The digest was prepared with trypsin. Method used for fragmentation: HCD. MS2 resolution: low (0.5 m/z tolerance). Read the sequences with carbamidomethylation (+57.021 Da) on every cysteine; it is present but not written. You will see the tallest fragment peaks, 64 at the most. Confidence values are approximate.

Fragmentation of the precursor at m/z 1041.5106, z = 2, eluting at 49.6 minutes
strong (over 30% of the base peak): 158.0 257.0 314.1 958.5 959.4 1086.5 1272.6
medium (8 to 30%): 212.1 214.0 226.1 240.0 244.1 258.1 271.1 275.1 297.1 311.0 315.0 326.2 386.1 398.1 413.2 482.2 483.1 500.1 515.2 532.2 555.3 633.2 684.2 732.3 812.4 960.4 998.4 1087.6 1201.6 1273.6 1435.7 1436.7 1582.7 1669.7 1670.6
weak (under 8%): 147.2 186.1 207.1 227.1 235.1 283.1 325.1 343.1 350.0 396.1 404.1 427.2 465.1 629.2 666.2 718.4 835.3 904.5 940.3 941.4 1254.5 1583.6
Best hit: [Carbamyl]-NVGVSFYADKPEVTQEQK
Conf.: highly likely
Mods: carbamylation on the N-terminus
Formula: C91H140N24O32
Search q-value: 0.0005
Precursor neutral mass: 2081.007 Da
Stretches of unproven order: P11-E12
Peak annotations:
147.2	y1
275.1	y2
404.1	y3
532.2	y4
633.2	y5
732.3	y6
958.5	y8
1086.5	y9
1201.6	y10
1272.6	y11
1435.7	y12
718.4	y12++
1582.7	y13
1669.7	y14
835.3	y14++
158.0	b1
257.0	b2
314.1	b3
413.2	b4
500.1	b5
386.1	y3-H2O
515.2	y4-NH3
940.3	y8-H2O
1254.5	y11-H2O
240.0	b2-NH3
297.1	b3-NH3
396.1	b4-NH3
482.2	b5-H2O
629.2	b6-H2O
959.4	y8 isotope
1087.6	y9 isotope
1273.6	y11 isotope
1436.7	y12 isotope
1583.6	y13 isotope
1670.6	y14 isotope